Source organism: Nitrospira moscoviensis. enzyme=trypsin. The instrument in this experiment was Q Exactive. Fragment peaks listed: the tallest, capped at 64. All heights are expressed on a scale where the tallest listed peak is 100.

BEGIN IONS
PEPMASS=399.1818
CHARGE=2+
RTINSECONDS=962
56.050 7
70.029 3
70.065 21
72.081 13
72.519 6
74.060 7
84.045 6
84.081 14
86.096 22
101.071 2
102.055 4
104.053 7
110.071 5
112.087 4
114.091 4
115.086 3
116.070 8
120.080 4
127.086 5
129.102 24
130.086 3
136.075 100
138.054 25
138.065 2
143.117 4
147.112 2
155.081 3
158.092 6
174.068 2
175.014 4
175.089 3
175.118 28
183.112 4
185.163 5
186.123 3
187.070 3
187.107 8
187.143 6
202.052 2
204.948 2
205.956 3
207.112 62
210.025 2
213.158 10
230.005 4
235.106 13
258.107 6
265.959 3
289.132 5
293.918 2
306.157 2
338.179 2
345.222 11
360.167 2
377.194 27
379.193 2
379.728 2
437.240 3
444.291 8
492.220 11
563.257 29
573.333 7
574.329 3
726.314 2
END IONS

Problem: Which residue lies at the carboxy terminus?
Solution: Arginine, i.e. R.

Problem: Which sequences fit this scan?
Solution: AYADAMR (99%)

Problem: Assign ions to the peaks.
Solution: y1 (175.118), y2 (306.157), y3 (377.194), y4 (492.220), y5 (563.257), y6 (726.314), b2 (235.106), y1-NH3 (158.092), y2-NH3 (289.132), y3-NH3 (360.167), a2 (207.112), int(AD) (187.070), int(ADA) (258.107), Imm-M (104.053), Imm-R-NH3 (112.087), Imm-Y (136.075)

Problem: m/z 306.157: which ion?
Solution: m/z 306.157 = y2; the last 2 residues (MR), charge 1+.